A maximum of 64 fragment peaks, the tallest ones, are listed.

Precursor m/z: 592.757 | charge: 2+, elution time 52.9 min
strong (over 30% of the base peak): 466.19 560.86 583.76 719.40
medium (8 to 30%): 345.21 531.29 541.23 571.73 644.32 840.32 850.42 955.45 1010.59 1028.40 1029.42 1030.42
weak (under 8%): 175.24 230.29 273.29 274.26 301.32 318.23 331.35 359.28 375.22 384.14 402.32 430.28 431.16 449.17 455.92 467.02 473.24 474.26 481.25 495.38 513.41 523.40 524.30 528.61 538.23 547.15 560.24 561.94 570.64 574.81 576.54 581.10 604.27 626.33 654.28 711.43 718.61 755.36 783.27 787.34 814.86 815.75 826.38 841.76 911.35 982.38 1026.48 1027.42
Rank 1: [TMT6plex]-DGAMDMC[Carbamidomethyl]R (99%)
PTMs: a TMT 6/10/11-plex tag on the N-terminus and carbamidomethylation on C7
Chemical formula: C42[13C]4H78N13[15N]O16S3
Share of listed intensity explained: 54%
From protein: UPF0160 protein C27H6.8 (PAPYR_5828, A0ABQ8UJ46)
Position in protein: 322-329
Order taken from the database: none
What each peak is: 175.24 (y1) | 345.21 (b1) | 384.14 (b2-H2O) | 402.32 (b2) | 449.17 (y3-NH3) | 466.19 (y3) | 467.02 (y3 13C) | 473.24 (b3) | 474.26 (b3 13C) | 583.76 (p-H2O++) | 604.27 (b4) | 719.40 (b5) | 783.27 (y6) | 840.32 (y7) | 850.42 (b6) | 982.38 (a7) | 1010.59 (b7)

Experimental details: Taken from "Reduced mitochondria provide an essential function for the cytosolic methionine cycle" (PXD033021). Sampled organism(s): Paratrimastix pyriformis. Protease: trypsin. Acquired on Orbitrap Fusion with CID. Fragment tolerance: 0.5 m/z.